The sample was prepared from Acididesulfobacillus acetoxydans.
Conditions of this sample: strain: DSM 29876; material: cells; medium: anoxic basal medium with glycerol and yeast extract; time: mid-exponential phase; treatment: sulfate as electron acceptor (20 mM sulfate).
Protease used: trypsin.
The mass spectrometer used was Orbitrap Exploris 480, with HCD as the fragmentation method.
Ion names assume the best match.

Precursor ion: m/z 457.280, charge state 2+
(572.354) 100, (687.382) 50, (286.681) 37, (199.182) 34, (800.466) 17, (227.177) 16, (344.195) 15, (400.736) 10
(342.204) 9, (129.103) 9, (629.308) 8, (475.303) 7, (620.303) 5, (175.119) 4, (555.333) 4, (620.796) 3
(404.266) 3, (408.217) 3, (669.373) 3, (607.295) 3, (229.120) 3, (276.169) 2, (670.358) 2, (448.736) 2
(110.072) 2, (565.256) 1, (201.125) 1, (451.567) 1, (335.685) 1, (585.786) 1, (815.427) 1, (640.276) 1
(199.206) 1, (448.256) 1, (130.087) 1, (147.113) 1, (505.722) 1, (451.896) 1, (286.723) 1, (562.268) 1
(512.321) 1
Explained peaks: y(1) +R (175.119) | y(2) +T (276.169) | y(3) +K (404.266) | y(4) +A (475.303) | y(5) +P (572.354) | y(5)²⁺ (286.681) | y(6) +D (687.382) | y(6)²⁺ (344.195) | y(7) +L (800.466) | y(7)²⁺ (400.736) | b(2) +IL (227.177) | b(3) +D (342.204) | y(5)-NH3 (555.333) | y(6)-H2O (669.373) | y(6)-NH3 (670.358) | y(6)-NH3²⁺ (335.685) | a(2) (199.182) | int LD-CO (201.125) | int LD (229.120)
Best candidate: ILDPAKTR (prob. 99%)
Modifications: none
Theoretical neutral mass: 912.5393 Da
Intensity explained: 86%
Protein match: Tyrosine--tRNA ligase (tyrS, A0A8S0XV30)
Species: Acididesulfobacillus acetoxydans
Precursor neutral mass: 912.545 Da
Stretches of unproven order: none